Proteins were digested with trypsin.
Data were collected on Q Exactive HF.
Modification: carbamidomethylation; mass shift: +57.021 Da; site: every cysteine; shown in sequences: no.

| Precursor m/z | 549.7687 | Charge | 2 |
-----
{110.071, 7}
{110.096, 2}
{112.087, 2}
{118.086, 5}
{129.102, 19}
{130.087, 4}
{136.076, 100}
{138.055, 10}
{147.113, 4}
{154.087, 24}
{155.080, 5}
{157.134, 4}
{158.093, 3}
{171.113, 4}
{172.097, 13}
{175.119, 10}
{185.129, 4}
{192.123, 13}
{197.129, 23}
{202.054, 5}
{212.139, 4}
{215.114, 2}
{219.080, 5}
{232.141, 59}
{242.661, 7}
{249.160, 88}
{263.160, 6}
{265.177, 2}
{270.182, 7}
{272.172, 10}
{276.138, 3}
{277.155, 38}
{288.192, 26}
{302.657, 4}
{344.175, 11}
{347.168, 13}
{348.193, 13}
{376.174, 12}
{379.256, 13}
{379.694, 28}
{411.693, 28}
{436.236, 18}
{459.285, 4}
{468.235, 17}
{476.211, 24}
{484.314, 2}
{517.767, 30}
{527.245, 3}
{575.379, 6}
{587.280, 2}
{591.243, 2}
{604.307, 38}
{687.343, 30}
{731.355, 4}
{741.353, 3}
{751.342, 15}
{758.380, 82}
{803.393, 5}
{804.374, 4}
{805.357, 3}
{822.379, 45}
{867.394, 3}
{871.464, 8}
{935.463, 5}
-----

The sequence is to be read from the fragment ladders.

Taking the precursor at m/z 549.7687 with its charge of 2+, we get a neutral mass of 1097.523 Da.

From a start of water plus a proton (19.018), the y ions read from the C-terminal end:
y1 175.119: +156.101 = R
y2 232.141: +57.022 = G
y3 347.168: +115.027 = D
y4 476.211: +129.043 = E
y5 604.307: +128.096 = K
y6 751.342: +147.035 = M(+15.99)
y7 822.379: +71.037 = A
y8 935.463: +113.084 = L/I
MH+ minus the last y ion: 163.07 = Y

The b-ion series, read from the N-terminus, with a start of 1.007 (one proton):
b2 277.155: +276.148 = a gap that fits L/I + Y (order open)
b3 348.193: +71.038 = A
b? 867.394: +519.201 = unidentified residues
Taking water and the last b ion from MH+ leaves 213.13 = a gap that fits G + R, or N + V (order open)

The match is YLAM[Oxidation]KEDGR (calculated mass 1097.518 Da). The steps do not tell L from I, so the letters chosen there are not shown by the ladders.

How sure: fairly confident, 90%
What each peak is:
175.119 → y(1) +R
232.141 → y(2) +G
347.168 → y(3) +D
476.211 → y(4) +E
604.307 → y(5) +K
302.657 → y(5)++
751.342 → y(6) +M[Oxidation]
376.174 → y(6)++
822.379 → y(7) +A
411.693 → y(7)++
935.463 → y(8) +L
468.235 → y(8)++
277.155 → b(2) +YL
348.193 → b(3) +A
867.394 → b(7)
158.093 → y(1)-NH3
215.114 → y(2)-NH3
587.280 → y(5)-NH3
687.343 → y(6)-CH4SO
344.175 → y(6)-CH4SO++
758.380 → y(7)-CH4SO
804.374 → y(7)-H2O
805.357 → y(7)-NH3
379.694 → y(7)-CH4SO++
871.464 → y(8)-CH4SO
436.236 → y(8)-CH4SO++
803.393 → b(7)-CH4SO
249.160 → a(2)
517.767 → parent-CH4SO++
157.134 → LA-CO internal
185.129 → LA internal
219.080 → AM[Oxidation] internal
276.138 → M[Oxidation]K internal
112.087 → immonium R-NH3
136.076 → immonium Y